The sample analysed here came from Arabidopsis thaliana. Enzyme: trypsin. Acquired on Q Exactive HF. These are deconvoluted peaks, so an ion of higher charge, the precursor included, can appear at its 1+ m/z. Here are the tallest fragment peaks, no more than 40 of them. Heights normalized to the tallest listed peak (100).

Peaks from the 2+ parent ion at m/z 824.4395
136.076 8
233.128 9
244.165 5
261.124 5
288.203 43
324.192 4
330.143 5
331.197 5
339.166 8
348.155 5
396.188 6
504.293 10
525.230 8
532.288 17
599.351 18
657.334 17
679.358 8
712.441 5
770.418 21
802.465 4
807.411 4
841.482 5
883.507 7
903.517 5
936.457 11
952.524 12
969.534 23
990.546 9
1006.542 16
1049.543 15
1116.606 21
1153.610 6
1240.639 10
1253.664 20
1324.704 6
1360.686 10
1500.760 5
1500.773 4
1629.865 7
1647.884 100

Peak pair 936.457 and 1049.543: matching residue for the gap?
Gap 113.086: leucine or isoleucine (L/I), residue mass 113.084.

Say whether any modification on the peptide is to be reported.
Yes (cyclisation to pyroglutamate on the N-terminus).

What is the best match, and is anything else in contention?
[Gln->pyro-Glu]-QLVAHFQEIPVDLR (secure, 99%)

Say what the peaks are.
288.20 is y2, 599.35 is y5, 712.44 is y6, 841.48 is y7, 969.53 is y8, 1116.61 is y9, 1253.66 is y10, 1324.70 is y11, 324.19 is b3, 532.29 is b5, 679.36 is b6, 807.41 is b7, 936.46 is b8, 1049.54 is b9, 1360.69 is b12, 504.29 is a5, 1647.88 is prec

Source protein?
Eukaryotic translation initiation factor 3 subunit F (TIF3F1, O04202), residues 164 to 177; the same sequence is also encoded elsewhere (other genes: 1).

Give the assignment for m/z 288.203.
For m/z 288.203, the assignment is y2: the last 2 residues (LR), charge 1+.

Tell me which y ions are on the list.
y2, y5, y6, y7, y8, y9, y10 and y11.

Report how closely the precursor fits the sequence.
The theoretical m/z is 824.4463, which gives an error of -8.2 ppm.